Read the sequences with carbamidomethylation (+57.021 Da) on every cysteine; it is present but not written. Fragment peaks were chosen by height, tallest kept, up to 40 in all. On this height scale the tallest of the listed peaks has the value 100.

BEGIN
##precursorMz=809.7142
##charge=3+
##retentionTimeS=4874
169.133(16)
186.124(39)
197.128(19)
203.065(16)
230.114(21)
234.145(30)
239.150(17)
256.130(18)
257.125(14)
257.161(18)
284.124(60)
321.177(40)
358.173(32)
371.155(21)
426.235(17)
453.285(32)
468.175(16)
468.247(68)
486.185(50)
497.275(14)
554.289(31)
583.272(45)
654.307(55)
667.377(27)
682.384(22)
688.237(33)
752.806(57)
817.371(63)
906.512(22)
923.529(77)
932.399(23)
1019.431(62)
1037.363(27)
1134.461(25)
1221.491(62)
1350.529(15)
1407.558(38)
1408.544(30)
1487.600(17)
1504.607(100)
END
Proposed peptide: GKAPVTQQLPGESDSDYADFSSK - firm, 99%
Molecular formula: C104H159N27O40
Theoretical neutral mass: 2426.1238 Da
Precursor mass error: -1.2 ppm
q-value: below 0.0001
Neutral mass: 2426.121 Da
Order taken from the database: G1-K2, P4-V5, T6-Q7, Q8-L9, S22-K23
Identified fragments:
ion	m/z
y2	234.145
y3	321.177
y4	468.247
y5	583.272
y6	654.307
y7	817.371
y8	932.399
y9	1019.431
y10	1134.461
y11	1221.491
y12	1350.529
y13	1407.558
y14	1504.607
y14^2	752.806
b2	186.124
b3	257.161
b5	453.285
b7	682.384
b9	923.529
b3-H2O	239.150
b9-NH3	906.512
PV-CO internal	169.133
PV internal	197.128
SD internal	203.065
TQ internal	230.114
QQ internal	257.125
PGE internal	284.124
TQQ internal	358.173
PGES internal	371.155
PVTQ internal	426.235
PGESD internal	486.185
PVTQQ internal	554.289
PVTQQL internal	667.377

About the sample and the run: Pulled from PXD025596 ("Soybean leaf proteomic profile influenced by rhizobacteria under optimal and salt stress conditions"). The origin of the sample is Glycine max. Recorded for this sample: material: leaf; setting: growth chamber, vermiculite; time: 28 days after planting. The enzyme used for digestion was trypsin. MS instrument: Q Exactive HF.